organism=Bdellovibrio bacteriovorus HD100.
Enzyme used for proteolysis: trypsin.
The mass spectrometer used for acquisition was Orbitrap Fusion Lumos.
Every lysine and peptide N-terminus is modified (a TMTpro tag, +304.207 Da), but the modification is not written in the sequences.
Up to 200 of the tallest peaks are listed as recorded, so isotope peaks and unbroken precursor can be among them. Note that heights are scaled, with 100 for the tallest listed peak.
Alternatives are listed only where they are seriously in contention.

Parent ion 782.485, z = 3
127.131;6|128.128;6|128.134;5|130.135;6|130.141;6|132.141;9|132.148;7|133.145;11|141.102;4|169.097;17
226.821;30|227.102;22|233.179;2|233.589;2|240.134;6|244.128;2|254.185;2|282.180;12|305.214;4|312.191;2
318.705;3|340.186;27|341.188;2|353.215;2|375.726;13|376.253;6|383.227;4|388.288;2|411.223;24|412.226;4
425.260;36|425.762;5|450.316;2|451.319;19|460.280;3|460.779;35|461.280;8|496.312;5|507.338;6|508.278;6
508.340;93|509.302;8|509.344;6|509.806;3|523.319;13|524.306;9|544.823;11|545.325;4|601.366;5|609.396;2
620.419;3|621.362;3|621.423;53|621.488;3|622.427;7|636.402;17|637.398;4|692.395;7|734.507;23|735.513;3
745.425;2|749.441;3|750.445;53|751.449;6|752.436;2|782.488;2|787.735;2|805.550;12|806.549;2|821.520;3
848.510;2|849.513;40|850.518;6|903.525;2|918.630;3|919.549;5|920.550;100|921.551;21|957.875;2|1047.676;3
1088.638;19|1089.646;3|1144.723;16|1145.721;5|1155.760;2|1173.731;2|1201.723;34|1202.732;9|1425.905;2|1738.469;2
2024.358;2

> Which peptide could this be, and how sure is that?
* AFINVAPALPELAILGK [99%]

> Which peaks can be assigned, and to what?
127.131  tag reporter
128.128  tag reporter
128.134  tag reporter
130.135  tag reporter
130.141  tag reporter
132.141  tag reporter
132.148  tag reporter
133.145  tag reporter
141.102  internal AP-CO
169.097  internal AP
227.102  internal PE
240.134  internal APA
282.180  internal PAL
305.214  intact tag
340.186  internal LPE
341.188  internal LPE iso1
353.215  internal APAL
376.253  b1
411.223  internal ALPE
412.226  internal ALPE iso1
451.319  y1
508.278  internal PALPE
508.340  y2
509.344  y2 iso1
523.319  b2
524.306  internal PELAI
621.362  internal PALPEL
621.423  y3
622.427  y3 iso1
636.402  b3
734.507  y4
735.513  y4 iso1
750.445  b4
751.449  b4 iso1
782.488  prec+++
805.550  y5
806.549  y5 iso1
821.520  a5
849.513  b5
850.518  b5 iso1
903.525  b6-NH3
918.630  y6
920.550  b6
921.551  b6 iso1
1047.676  y7
1088.638  b8
1089.646  b8 iso1
1144.723  y8
1145.721  y8 iso1
1173.731  a9
1201.723  b9
1202.732  b9 iso1
1425.905  y11